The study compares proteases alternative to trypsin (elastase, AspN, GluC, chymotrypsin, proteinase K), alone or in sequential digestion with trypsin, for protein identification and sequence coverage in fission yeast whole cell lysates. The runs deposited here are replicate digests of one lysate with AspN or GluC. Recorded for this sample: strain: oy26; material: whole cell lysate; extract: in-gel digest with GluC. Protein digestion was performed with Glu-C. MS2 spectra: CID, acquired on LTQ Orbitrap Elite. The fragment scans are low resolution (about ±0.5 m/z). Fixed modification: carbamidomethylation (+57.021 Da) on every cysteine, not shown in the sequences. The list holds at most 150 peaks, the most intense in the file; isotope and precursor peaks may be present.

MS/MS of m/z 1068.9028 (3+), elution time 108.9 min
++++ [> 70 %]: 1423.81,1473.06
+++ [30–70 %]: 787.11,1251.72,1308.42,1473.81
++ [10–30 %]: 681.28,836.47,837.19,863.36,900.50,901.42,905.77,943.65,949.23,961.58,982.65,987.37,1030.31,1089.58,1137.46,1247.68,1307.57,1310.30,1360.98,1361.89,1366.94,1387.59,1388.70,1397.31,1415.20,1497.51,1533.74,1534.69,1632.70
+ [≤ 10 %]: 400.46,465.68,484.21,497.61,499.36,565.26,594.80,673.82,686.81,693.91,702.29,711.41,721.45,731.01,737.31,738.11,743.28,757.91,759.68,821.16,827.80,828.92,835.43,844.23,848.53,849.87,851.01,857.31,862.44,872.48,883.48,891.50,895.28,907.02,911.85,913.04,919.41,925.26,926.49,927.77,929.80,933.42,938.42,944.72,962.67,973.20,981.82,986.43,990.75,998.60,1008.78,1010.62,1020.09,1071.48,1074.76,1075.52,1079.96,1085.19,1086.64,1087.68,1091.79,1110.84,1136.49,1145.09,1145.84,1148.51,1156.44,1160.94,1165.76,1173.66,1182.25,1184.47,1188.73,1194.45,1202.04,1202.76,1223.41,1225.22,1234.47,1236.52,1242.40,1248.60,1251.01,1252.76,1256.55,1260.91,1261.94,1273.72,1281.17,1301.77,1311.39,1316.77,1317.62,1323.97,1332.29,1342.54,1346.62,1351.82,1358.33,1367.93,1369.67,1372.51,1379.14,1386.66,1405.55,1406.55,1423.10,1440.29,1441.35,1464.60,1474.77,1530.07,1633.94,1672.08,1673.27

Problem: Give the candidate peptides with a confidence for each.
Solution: {"IVISAPHSGVLKSLAVVQGDSVNGGDLCAVLE": "99%"}

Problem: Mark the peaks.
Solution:
484.21,b5
787.11,b16^2
836.47,b17^2
862.44,b9
900.50,b18^2
933.42,y9
961.58,b10
962.67,b10 iso1
1020.09,b31^3
1030.31,b21^2
1079.96,b22^2
1202.76,b12
1242.40,b26-H2O^2
1251.01,b26^2
1307.57,b27^2
1360.98,y27^2
1405.55,y14
1423.10,b29^2
1473.06,b30^2
1533.74,y15
1534.69,y15 iso1
1632.70,y16
1672.08,b17
1673.27,b17 iso1